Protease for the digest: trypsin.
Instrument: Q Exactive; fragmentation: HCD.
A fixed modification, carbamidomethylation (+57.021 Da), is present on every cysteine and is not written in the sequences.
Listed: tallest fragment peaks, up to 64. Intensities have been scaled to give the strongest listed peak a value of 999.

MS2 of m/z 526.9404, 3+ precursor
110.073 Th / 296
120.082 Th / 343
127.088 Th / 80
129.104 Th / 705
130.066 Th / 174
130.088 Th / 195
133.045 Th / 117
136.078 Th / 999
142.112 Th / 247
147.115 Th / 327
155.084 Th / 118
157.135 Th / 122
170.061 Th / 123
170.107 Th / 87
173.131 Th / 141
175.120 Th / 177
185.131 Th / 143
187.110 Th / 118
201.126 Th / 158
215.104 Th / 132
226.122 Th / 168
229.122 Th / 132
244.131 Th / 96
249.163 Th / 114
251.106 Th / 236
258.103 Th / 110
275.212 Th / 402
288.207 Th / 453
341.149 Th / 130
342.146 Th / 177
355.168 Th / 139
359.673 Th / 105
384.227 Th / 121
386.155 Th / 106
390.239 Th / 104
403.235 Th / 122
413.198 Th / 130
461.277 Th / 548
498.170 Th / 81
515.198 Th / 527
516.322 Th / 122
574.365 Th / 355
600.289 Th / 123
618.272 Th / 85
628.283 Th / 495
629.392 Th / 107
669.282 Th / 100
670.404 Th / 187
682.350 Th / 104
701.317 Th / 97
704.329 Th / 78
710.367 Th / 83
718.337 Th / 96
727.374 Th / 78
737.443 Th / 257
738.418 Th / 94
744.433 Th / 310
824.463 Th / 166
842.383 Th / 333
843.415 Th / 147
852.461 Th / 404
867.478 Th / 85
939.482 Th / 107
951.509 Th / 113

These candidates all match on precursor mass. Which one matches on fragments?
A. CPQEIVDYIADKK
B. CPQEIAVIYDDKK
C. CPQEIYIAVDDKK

Result: A, CPQEIVDYIADKK. The number of matched b and y ions is 10 for A, 7 for B and 7 for C.

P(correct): 0.99
Assignments:
ion	m/z
y1-18	129.104
y1-17	130.088
a1	133.045
immonium Y	136.078
y1	147.115
int IA-28	157.135
int IA	185.131
y3-17^2+	187.110
int VD	215.104
int PQ	226.122
int DK	244.131
y2	275.212
int PQE	355.168
b3	386.155
y3	390.239
y4	461.277
b4-17	498.170
b4	515.198
y5	574.365
a5	600.289
b5	628.283
int PQEIVD	682.350
b7	842.383
y7	852.461